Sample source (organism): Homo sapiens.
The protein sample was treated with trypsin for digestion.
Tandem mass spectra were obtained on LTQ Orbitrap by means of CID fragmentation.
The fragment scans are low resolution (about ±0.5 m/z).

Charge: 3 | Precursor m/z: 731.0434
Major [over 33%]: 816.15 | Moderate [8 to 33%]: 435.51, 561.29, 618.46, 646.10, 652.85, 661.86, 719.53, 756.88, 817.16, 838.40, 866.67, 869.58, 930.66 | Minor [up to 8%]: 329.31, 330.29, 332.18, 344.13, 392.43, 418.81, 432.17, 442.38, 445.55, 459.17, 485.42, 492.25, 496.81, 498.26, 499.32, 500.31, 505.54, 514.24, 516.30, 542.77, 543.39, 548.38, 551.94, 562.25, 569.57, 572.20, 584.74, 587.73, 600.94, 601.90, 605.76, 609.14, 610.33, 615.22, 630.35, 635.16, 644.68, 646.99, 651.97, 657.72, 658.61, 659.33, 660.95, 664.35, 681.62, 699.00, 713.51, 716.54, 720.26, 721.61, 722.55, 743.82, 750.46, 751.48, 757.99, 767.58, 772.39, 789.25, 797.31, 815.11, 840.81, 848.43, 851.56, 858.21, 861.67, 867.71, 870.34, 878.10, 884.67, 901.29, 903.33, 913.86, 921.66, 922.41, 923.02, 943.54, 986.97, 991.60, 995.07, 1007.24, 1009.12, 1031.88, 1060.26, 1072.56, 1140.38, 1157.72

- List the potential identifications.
  MAEQTPSRPPNLPGQQGVQR (confident)

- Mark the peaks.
  772.39 = y7 | 869.58 = y8 | 435.51 = y8^2+ | 646.10 = y12^2+ | 816.15 = y15^2+ | 866.67 = y16^2+ | 930.66 = y17^2+ | 332.18 = b3 | 561.29 = b5 | 661.86 = b12^2+ | 652.85 = b12-H2O^2+